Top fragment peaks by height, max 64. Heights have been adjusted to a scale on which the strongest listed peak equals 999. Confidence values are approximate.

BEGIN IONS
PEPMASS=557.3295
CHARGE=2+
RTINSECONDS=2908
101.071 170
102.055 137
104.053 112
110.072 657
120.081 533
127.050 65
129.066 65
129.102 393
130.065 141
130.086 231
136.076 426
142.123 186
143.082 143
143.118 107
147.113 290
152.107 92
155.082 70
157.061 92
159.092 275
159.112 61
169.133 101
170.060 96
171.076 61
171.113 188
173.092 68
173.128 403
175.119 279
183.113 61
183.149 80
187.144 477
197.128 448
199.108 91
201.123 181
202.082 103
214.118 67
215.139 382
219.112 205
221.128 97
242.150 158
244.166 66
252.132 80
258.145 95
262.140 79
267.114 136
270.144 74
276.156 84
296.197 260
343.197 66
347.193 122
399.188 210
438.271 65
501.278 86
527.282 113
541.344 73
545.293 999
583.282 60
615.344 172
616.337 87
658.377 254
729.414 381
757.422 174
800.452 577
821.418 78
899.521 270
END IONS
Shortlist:
#1 LTVAALPTAEK [secure]
Mods: none | Formula: C50H88N12O16 | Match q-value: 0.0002 | Protein's organism: Drosophila melanogaster
Peak annotations:
| m/z | ion |
|---|---|
| 102.06 | immonium E |
| 129.10 | y1-18 |
| 130.09 | y1-17 |
| 143.08 | AA internal |
| 143.12 | VA-28 internal |
| 147.11 | y1 |
| 155.08 | TA-18 internal |
| 171.11 | VA internal |
| 173.09 | TA internal |
| 173.13 | TV-28 internal |
| 183.11 | TV-18 internal |
| 187.14 | a2 |
| 197.13 | b2-18 |
| 199.11 | PT internal |
| 201.12 | TV internal |
| 215.14 | b2 |
| 242.15 | VAA internal |
| 252.13 | PTA-18 internal |
| 258.15 | y2-18 |
| 270.14 | PTA internal |
| 276.16 | y2 |
| 296.20 | b3-18 |
| 343.20 | TVAA internal |
| 347.19 | y3 |
| 399.19 | PTAE internal |
| 438.27 | b5-18 |
| 527.28 | y5-18 |
| 545.29 | y5 |
| 658.38 | y6 |
| 729.41 | y7 |
| 800.45 | y8 |
| 899.52 | y9 |

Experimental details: Organism: Drosophila melanogaster. Proteins were proteolysed with trypsin. Setup: Q Exactive, HCD.